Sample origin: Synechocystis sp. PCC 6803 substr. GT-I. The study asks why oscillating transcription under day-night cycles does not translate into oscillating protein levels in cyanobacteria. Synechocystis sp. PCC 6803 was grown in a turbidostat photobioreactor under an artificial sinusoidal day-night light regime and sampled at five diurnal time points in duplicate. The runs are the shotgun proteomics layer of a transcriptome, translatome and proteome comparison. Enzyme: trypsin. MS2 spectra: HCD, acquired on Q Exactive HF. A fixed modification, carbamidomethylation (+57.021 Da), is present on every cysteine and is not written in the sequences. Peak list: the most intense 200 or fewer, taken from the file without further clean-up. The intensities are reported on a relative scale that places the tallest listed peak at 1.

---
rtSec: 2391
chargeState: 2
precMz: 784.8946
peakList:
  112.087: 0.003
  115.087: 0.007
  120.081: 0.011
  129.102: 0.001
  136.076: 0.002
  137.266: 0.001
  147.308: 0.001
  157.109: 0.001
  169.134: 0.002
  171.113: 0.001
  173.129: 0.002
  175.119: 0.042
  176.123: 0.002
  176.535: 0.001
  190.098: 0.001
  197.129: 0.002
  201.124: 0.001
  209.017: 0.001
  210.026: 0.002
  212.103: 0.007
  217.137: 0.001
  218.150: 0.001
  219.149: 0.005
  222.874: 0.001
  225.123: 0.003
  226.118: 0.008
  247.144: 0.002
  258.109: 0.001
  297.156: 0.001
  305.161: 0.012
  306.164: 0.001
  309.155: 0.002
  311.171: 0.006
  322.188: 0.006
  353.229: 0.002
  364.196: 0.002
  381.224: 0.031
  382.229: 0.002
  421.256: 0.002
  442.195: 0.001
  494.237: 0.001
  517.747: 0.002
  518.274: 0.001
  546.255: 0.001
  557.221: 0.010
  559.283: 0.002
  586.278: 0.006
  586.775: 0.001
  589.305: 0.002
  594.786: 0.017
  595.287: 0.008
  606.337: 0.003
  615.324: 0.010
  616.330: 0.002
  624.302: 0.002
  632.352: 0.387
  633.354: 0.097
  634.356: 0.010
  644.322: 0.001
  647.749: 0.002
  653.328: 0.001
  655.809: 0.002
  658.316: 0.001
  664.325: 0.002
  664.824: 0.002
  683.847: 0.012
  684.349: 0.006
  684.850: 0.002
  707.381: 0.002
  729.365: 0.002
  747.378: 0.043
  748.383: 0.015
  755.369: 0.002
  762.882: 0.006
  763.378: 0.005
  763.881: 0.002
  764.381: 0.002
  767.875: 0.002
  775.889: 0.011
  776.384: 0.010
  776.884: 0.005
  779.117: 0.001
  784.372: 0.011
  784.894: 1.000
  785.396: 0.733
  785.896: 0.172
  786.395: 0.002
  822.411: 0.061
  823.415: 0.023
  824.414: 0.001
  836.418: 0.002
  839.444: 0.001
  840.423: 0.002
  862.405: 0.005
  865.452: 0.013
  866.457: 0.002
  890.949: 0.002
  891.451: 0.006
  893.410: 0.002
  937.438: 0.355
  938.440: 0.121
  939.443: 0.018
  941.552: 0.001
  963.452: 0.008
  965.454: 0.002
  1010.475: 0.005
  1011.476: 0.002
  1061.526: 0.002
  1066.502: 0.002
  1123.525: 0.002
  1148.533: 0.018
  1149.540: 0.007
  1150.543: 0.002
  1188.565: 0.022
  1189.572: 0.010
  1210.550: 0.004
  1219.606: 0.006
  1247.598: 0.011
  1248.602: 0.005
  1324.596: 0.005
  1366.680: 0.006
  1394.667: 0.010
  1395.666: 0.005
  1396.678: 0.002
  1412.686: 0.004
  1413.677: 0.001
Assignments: 175.119 is y(1) | 322.188 is y(2) | 421.256 is y(3) | 632.352 is y(5) | 747.378 is y(6) | 862.405 is y(7) | 963.452 is y(8) | 546.255 is y(9)++ | 1188.565 is y(10) | 594.786 is y(10)++ | 225.123 is b(2) | 381.224 is b(3) | 606.337 is b(5) | 707.381 is b(6) | 822.411 is b(7) | 937.438 is b(8) | 517.747 is b(9)++ | 1148.533 is b(10) | 1247.598 is b(11) | 624.302 is b(11)++ | 1394.667 is b(12) | 157.109 is y(1)-H2O | 305.161 is y(2)-NH3 | 518.274 is y(4)-NH3 | 615.324 is y(5)-NH3 | 586.278 is y(10)-NH3++ | 664.325 is y(11)-NH3++ | 364.196 is b(3)-NH3 | 589.305 is b(5)-NH3 | 197.129 is a(2) | 353.229 is a(3) | 1219.606 is a(11) | 1366.680 is a(12) | 775.889 is prec-H2O++ | 784.894 is prec++ | 212.103 is PN internal | 226.118 is PQ internal | 311.171 is PNV internal | 442.195 is PQTD internal | 557.221 is PQTDD internal | 112.087 is imm R-NH3 | 120.081 is imm F | 176.123 is y(1) M+1 | 306.164 is y(2)-NH3 M+1 | 382.229 is b(3) M+1 | 586.775 is y(10)-NH3++ M+1 | 595.287 is y(10)++ M+1 | 616.330 is y(5)-NH3 M+1 | 633.354 is y(5) M+1 | 634.356 is y(5) M+2 | 664.824 is y(11)-NH3++ M+1 | 748.383 is y(6) M+1 | 776.384 is prec-H2O++ M+1 | 776.884 is prec-H2O++ M+2 | 785.396 is prec++ M+1 | 785.896 is prec++ M+2 | 786.395 is prec++ M+3 | 823.415 is b(7) M+1 | 824.414 is b(7) M+2 | 938.440 is b(8) M+1 | 939.443 is b(8) M+2 | 1149.540 is b(10) M+1 | 1150.543 is b(10) M+2 | 1189.572 is y(10) M+1 | 1248.602 is b(11) M+1 | 1395.666 is b(12) M+1 | 1396.678 is b(12) M+2
Possible sequences:
1. (pyro)-QLRPQTDDPNVFR 99%
PTMs: cyclisation to pyroglutamate on the N-terminus; Calculated mass: 1567.7743 Da; Error: +0.2 ppm; Share of listed intensity explained: 95%; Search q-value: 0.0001; Neutral mass: 1567.775 Da
Likely co-fragmented peptide: FVNSGTEACMSVLR/2 at m/z 785.87, with 247.144 is b(2) | 965.454 is y(8) | 1066.502 is y(9) | 1123.525 is y(10) | 1210.550 is y(11) | 1324.596 is y(12)